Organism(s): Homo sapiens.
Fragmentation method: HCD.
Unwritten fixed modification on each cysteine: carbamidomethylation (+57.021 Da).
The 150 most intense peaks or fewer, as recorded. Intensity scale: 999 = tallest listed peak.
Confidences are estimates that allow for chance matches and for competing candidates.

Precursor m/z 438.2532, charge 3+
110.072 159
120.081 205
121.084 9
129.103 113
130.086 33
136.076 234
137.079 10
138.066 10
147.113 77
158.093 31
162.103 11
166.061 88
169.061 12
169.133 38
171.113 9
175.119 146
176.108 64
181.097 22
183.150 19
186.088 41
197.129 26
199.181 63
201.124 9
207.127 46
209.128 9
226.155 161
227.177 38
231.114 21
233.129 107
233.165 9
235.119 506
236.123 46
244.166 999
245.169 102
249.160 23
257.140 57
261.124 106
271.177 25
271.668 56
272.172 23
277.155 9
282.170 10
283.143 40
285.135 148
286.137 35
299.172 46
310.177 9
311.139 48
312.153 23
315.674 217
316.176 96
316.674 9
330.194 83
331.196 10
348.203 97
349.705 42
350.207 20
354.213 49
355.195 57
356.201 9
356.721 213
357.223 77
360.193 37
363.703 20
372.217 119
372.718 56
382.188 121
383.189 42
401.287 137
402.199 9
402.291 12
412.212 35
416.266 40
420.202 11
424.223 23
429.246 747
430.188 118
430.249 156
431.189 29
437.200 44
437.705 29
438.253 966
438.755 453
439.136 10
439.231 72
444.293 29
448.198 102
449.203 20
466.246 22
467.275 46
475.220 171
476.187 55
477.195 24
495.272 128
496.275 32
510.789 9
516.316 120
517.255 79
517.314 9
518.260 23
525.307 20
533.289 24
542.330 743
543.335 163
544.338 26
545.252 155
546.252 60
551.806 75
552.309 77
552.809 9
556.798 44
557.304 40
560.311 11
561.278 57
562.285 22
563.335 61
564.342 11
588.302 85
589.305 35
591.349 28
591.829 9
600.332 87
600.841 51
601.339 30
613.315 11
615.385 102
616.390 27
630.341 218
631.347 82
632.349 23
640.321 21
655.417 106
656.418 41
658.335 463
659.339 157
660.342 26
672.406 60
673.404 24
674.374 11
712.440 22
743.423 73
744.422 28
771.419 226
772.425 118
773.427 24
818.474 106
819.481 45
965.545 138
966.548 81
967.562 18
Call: LPHFYIIGQPK (99%)
Mods: none | Formula: C65H97N15O14 | Calculated monoisotopic mass: 1311.7339 Da | Organism: Homo sapiens | Measured neutral mass: 1311.738 Da
Fragment assignments: 110.07 [H immonium]; 120.08 [F immonium]; 121.08 [F immonium 13C]; 129.10 [y1-H2O]; 130.09 [y1-NH3]; 136.08 [Y immonium]; 137.08 [Y immonium 13C]; 147.11 [y1]; 158.09 [int. GQ-CO]; 171.11 [int. IG]; 183.15 [a2]; 186.09 [int. GQ]; 199.18 [int. II-CO]; 226.16 [y2-H2O]; 227.18 [int. II]; 235.12 [int. PH]; 236.12 [int. PH 13C]; 244.17 [y2]; 245.17 [y2 13C]; 249.16 [int. YI-CO]; 257.14 [int. HF-CO]; 271.67 [y5^2+]; 272.17 [y5^2+ 13C]; 277.16 [int. YI]; 283.14 [int. GQP]; 285.14 [int. HF]; 286.14 [int. HF 13C]; 299.17 [int. IGQ]; 311.14 [int. FY]; 330.19 [b3-H2O]; 331.20 [b3-H2O 13C]; 348.20 [b3]; 354.21 [y3-H2O]; 355.20 [y3-NH3]; 356.20 [y3-NH3 13C]; 382.19 [int. PHF]; 383.19 [int. PHF 13C]; 424.22 [int. FYI]; 429.25 [y4]; 430.25 [y4 13C]; 438.25 [precursor^3+]; 448.20 [int. HFY]; 449.20 [int. HFY 13C]; 467.28 [a4]; 495.27 [b4]; 496.28 [b4 13C]; 525.31 [y5-NH3]; 542.33 [y5]; 543.34 [y5 13C]; 544.34 [y5 13C2]; 545.25 [int. PHFY]; 546.25 [int. PHFY 13C]; 551.81 [y9^2+]; 552.31 [y9^2+ 13C]; 552.81 [y9^2+ 13C2]; 600.33 [y10^2+]; 630.34 [a5]; 631.35 [a5 13C]; 632.35 [a5 13C2]; 640.32 [b5-H2O]; 655.42 [y6]; 656.42 [y6 13C]; 658.34 [b5]; 659.34 [b5 13C]; 660.34 [b5 13C2]; 743.42 [a6]; 744.42 [a6 13C]; 771.42 [b6]; 772.43 [b6 13C]; 773.43 [b6 13C2]; 818.47 [y7]; 819.48 [y7 13C]; 965.55 [y8]; 966.55 [y8 13C]